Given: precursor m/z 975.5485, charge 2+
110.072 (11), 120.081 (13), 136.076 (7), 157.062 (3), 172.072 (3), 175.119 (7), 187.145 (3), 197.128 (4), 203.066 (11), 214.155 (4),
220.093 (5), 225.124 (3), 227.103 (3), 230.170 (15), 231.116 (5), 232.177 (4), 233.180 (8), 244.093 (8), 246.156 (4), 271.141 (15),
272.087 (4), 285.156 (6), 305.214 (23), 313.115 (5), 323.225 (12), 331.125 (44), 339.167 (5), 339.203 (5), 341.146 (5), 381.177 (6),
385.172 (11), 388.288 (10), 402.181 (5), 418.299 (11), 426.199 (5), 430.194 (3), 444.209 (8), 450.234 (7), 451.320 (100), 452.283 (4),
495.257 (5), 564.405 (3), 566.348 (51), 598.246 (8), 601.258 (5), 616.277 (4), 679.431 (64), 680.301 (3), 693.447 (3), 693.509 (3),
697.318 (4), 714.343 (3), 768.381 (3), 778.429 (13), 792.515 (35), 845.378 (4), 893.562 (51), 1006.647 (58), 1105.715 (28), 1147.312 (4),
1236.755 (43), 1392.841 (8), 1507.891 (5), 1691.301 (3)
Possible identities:
#1 SDQINGVMVLTLLDK(tmtpro) [0.99]
Precursor mass error: -0.2 ppm; Bond coverage: 12 of 14; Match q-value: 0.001; Source protein: Caveolae-associated protein 1 (CAVIN1, A0A9F2QXB4); Organism: Python bivittatus; Neutral mass: 1949.082 Da
What each peak is:
- 172.072: internal NG
- 203.066: b2
- 231.116: internal VM
- 244.093: internal DQ
- 271.141: internal NGV
- 285.156: internal ING
- 305.214: intact tag
- 313.115: b3-H2O
- 331.125: b3
- 402.181: internal NGVM
- 426.199: b4-H2O
- 444.209: b4
- 451.320: y1
- 566.348: y2
- 598.246: b6-NH3
- 679.431: y3
- 697.318: b7-NH3
- 714.343: b7
- 792.515: y4
- 845.378: b8
- 893.562: y5
- 1006.647: y6
- 1105.715: y7
- 1236.755: y8
- 1392.841: y10

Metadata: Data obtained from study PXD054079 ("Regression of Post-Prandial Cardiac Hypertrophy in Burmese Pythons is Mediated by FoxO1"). The sample material stems from Python bivittatus. Experimental condition: material: heart ventricle tissue; mixed: pooled feeding timepoints (TMT multiplex). The protein sample was treated with trypsin for digestion. The spectra were recorded on Q Exactive HF-X. Fragment m/z values are singly charged equivalents where a charge could be assigned, and as recorded otherwise.